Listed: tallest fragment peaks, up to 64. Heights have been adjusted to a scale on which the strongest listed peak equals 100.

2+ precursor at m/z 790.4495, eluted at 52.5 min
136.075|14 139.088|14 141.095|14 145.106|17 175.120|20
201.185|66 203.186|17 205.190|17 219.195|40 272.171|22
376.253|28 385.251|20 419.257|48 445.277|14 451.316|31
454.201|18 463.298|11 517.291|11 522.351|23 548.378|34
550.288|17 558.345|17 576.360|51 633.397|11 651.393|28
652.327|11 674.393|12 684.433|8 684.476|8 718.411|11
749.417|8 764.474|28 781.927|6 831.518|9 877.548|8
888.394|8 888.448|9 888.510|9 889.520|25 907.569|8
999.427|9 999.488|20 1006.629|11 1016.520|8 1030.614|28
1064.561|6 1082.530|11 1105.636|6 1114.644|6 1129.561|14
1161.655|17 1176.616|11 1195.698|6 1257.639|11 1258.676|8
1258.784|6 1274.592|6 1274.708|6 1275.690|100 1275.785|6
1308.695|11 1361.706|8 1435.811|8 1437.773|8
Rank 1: (itraq8)-NMAQFSVLLPR
How sure: firm, 99%
Lower-ranked matches: nothing close
Modifications: an iTRAQ 8-plex tag on the N-terminus
Formula: C64[13C]7H118N19[15N]O18S
Intensity explained: 18%
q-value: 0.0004
From protein: S-methyl-5'-thioadenosine phosphorylase (MTAP, Q13126)
Species: Homo sapiens
Neutral mass: 1578.884 Da
Marked peaks:
419.257 → b1
1030.614 → y9
272.171 → y2
385.251 → y3
175.120 → y1
550.288 → b2
1161.655 → y10
831.518 → y7
684.433 → y6
781.927 → prec-NH3^2+
1064.561 → b7-H2O

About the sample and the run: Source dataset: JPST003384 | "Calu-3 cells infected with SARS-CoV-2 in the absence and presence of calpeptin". The analysed material came from Homo sapiens. Proteins were subjected to digestion with trypsin. The instrument in this experiment was TripleTOF 5600.